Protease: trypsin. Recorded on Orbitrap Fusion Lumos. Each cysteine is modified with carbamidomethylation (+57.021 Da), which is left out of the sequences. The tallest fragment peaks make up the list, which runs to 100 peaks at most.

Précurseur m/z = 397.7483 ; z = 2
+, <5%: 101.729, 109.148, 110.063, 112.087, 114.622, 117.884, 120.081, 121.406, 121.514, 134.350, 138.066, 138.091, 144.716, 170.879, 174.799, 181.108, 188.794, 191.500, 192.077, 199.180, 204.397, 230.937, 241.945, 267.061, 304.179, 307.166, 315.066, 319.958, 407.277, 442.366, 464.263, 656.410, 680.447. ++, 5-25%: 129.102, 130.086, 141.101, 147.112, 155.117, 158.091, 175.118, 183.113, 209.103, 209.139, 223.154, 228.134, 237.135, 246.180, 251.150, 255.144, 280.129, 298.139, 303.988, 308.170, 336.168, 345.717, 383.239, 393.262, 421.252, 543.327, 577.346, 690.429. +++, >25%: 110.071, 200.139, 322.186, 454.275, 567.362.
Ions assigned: 147.112: y1; 246.180: y2; 383.239: y3; 454.275: y4; 567.362: y5; 680.447: y6; 228.134: b2; 129.102: y1-18; 130.086: y1-17; 200.139: a2; 181.108: internal AH-28; 209.103: internal AH; 209.139: internal HV-28; 237.135: internal HV; 308.170: internal AHV; 322.186: internal IAH; 421.252: internal IAHV; 110.071: imm H
Sequence: NLIAHVK (prob. 99%)
Monoisotopic mass: 793.4810 Da
Error: +1.3 ppm
Explained intensity: 63%
Cleavages seen: 6 of 6
Stretches of unproven order: none